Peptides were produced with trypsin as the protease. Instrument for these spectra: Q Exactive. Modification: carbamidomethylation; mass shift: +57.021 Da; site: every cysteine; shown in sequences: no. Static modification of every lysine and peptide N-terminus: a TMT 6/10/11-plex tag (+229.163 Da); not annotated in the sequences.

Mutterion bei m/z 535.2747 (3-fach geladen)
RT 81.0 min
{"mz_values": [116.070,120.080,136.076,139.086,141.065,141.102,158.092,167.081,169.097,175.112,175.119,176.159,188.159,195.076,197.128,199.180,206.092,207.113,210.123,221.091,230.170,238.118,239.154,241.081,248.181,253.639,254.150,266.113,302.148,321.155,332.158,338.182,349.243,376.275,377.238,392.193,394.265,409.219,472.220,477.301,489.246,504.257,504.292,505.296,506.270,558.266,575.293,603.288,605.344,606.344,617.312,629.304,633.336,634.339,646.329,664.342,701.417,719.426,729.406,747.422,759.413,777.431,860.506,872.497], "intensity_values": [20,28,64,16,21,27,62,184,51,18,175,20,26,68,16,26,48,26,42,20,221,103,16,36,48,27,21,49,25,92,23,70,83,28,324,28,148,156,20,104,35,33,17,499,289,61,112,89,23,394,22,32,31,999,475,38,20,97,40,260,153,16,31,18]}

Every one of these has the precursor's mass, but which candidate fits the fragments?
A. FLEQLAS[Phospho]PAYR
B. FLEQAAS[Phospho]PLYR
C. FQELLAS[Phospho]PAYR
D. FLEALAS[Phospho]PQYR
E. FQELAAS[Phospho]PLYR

C (FQELLAS[Phospho]PAYR).

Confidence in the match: very high, 99%
Identified fragments:
mz,ion
634.339,b3+
505.296,b2+
646.329,y6-H3PO4+
606.344,a3+
377.238,b1+
506.270,y4+
747.422,b4+
230.170,cleaved tag
175.119,y1+
409.219,y3+
759.413,y7-H3PO4+
575.293,y5-H3PO4+
477.301,a2+
719.426,a4+
321.155,y2-NH3+
349.243,a1+
338.182,y2+
136.076,imm Y
158.092,y1-NH3+
169.097,int. PA
729.406,b4-H2O+
489.246,y4-NH3+
860.506,b5+
392.193,y3-NH3+
120.080,imm F
253.639,y4++
141.102,int. PA-CO
332.158,int. PAY
617.312,b3-NH3+
872.497,y8-H3PO4+